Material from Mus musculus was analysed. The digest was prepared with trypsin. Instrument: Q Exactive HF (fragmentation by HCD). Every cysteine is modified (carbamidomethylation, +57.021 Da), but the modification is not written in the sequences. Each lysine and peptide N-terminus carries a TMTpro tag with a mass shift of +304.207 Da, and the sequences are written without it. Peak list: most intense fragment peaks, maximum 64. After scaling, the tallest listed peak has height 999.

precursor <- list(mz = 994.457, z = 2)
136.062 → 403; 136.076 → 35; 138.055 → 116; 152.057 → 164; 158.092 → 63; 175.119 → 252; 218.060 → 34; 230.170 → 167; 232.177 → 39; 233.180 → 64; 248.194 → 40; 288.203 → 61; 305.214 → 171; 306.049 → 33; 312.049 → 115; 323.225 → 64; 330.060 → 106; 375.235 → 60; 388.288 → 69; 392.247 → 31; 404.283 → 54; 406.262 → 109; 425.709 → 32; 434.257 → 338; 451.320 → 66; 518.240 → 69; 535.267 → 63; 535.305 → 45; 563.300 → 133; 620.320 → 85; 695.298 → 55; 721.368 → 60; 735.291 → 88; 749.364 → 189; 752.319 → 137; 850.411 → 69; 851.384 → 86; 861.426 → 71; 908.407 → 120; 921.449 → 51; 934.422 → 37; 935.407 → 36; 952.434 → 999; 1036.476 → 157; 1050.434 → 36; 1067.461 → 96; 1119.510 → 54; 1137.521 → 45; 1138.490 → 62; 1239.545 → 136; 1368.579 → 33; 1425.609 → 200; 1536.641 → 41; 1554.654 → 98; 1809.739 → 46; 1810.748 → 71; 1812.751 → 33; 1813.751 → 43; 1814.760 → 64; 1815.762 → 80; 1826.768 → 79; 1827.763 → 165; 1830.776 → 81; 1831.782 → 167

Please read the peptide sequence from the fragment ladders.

The precursor at m/z 994.457 with charge 2+ has a neutral mass of 1986.899 Da.

y ions read from the C-terminal end; the starting point is water plus a proton (19.018):
y1 175.119: +156.101 = R
y2 288.203: +113.084 = L/I
y3 375.235: +87.032 = S
y4 535.267: +160.032 = C(+57.02)
y5 695.298: +160.031 = C(+57.02)
y6 752.319: +57.021 = G
y7 851.384: +99.065 = V
y8 952.434: +101.050 = T
y9 1067.461: +115.027 = D
y10 1138.490: +71.029 = A
y11 1239.545: +101.055 = T
y12 1368.579: +129.034 = E
y13 1425.609: +57.030 = G
y14 1554.654: +129.045 = E
The last y ion falls 433.25 short of MH+, which corresponds to E with the terminal +304.21

b series, read from the N-terminus, beginning at a proton (1.007):
b1 434.257: +433.250 = E with the terminal +304.21
b2 563.300: +129.043 = E
b3 620.320: +57.020 = G
b4 749.364: +129.044 = E
b5 850.411: +101.047 = T
b6 921.449: +71.038 = A
b7 1036.476: +115.027 = D
b8 1137.521: +101.045 = T

Peptide matched to the spectrum: EEGETADTVGCCSLR, computed mass 1986.895 Da. Note that the steps do not separate L from I.

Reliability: 0.99
Marked peaks: 158.09 -> y1-NH3 | 175.12 -> y1 | 218.06 -> internal-GC | 288.20 -> y2 | 305.21 -> intact tag | 375.24 -> y3 | 406.26 -> a1 | 434.26 -> b1 | 518.24 -> y4-NH3 | 535.27 -> y4 | 535.31 -> a2 | 563.30 -> b2 | 620.32 -> b3 | 695.30 -> y5 | 721.37 -> a4 | 735.29 -> y6-NH3 | 749.36 -> b4 | 752.32 -> y6 | 850.41 -> b5 | 851.38 -> y7 | 921.45 -> b6 | 934.42 -> y8-H2O | 935.41 -> y8-NH3 | 952.43 -> y8 | 1036.48 -> b7 | 1050.43 -> y9-NH3 | 1067.46 -> y9 | 1119.51 -> b8-H2O | 1137.52 -> b8 | 1138.49 -> y10 | 1239.55 -> y11 | 1368.58 -> y12 | 1425.61 -> y13 | 1536.64 -> y14-H2O | 1554.65 -> y14